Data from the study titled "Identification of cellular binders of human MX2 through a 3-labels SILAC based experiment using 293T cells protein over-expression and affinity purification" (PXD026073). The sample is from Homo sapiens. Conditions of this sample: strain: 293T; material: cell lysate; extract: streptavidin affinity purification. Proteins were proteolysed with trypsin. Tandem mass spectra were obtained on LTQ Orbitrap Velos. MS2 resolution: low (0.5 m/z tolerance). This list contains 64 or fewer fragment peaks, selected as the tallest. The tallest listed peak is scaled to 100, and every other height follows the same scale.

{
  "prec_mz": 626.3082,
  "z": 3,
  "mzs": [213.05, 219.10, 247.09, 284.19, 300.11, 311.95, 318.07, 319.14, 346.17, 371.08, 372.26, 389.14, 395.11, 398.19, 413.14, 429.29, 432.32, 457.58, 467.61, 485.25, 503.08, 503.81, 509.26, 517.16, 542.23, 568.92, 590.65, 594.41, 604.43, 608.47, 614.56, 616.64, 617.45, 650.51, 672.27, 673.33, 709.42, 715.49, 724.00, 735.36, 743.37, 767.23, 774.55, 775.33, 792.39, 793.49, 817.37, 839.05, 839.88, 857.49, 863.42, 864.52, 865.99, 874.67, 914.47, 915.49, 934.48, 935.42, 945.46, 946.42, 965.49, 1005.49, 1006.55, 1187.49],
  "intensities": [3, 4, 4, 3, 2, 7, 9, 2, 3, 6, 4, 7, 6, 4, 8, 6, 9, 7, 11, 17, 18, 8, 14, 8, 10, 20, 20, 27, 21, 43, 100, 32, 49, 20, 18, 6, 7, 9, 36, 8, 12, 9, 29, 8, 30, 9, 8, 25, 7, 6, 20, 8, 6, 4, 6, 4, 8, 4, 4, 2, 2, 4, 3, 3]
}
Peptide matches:
#1 EAETFKEQGNAYYAKK - almost certain
Theoretical neutral mass: 1875.9003 Da | Intensity explained: 29% | Bonds covered: 11 of 15 | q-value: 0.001 | From protein: DnaJ homolog subfamily C member 7 (DNAJC7, Q99615) | Taxon: Homo sapiens | Residues whose order the peaks leave open: K6-Q8, A14-K16
Marked peaks:
346.17: y3
413.14: b4-H2O
429.29: y7^2
509.26: y4
594.41: b11-H2O^2
650.51: y11^2
672.27: y5
673.33: y5 13C
724.00: y12^2
743.37: y6
774.55: y13^2
817.37: b7-H2O
839.05: y14^2
857.49: y7
874.67: y15^2
914.47: y8
915.49: y8 13C
945.46: b8-H2O
1187.49: b11-H2O